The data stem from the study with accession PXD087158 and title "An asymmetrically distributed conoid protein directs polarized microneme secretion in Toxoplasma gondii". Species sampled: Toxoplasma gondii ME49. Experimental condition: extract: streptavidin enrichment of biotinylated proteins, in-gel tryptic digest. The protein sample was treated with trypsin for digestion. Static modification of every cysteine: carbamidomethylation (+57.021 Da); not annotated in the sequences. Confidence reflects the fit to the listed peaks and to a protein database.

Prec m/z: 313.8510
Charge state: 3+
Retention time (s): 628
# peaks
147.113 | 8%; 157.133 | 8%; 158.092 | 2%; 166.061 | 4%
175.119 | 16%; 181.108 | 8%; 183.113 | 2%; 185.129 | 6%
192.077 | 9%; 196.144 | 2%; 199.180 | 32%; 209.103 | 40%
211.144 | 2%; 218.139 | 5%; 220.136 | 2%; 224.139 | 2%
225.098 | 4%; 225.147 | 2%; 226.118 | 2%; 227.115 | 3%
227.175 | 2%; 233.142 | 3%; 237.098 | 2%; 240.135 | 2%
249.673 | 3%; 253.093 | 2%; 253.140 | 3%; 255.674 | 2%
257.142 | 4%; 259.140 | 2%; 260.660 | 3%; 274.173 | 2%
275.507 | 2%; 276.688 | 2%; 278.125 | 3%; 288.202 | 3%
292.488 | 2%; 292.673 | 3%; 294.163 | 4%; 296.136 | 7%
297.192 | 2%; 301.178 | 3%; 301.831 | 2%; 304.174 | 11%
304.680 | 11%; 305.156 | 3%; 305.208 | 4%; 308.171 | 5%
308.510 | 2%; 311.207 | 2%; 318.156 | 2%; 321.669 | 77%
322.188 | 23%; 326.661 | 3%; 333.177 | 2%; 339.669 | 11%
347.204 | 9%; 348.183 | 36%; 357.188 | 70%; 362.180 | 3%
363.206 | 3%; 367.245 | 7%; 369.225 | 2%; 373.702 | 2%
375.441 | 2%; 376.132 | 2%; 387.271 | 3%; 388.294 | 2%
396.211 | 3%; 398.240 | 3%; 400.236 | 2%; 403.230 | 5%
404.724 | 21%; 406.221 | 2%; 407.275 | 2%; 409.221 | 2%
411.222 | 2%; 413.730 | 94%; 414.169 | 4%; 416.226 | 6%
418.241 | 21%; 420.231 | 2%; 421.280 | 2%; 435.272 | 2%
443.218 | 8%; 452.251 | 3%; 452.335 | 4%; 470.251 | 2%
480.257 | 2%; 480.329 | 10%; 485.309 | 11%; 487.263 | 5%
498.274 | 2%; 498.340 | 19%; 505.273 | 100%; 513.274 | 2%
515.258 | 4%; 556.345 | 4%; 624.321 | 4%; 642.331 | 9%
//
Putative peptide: LLAHSAATR 0.99
Modifications: none; Formula: C40H70N14O12; Mass error: +1.5 ppm; Bond coverage: 7 of 8; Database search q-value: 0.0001; Protein: CID domain-containing protein (TGME49_272760, S8EYU4); Residues: 414-422; Taxon: Toxoplasma gondii; Neutral mass: 938.531 Da; Residues whose order the peaks leave open: A7-T8
Ions assigned:
157.133	LA-CO internal
158.092	y1-NH3
175.119	y1
181.108	AH-CO internal
185.129	LA internal
199.180	a2
209.103	AH internal
218.139	b4++
225.098	HS internal
227.175	b2
253.140	y5++
259.140	y2-NH3
278.125	AHS-H2O internal
296.136	AHS internal
308.171	precursor-NH3+++
321.669	y6++
322.188	LAH internal
347.204	y3
348.183	y7-H2O++
357.188	y7++
404.724	y8-H2O++
407.275	a4
409.221	LAHS internal
413.730	y8++
418.241	y4
435.272	b4
487.263	y5-H2O
505.273	y5
624.321	y6-H2O
642.331	y6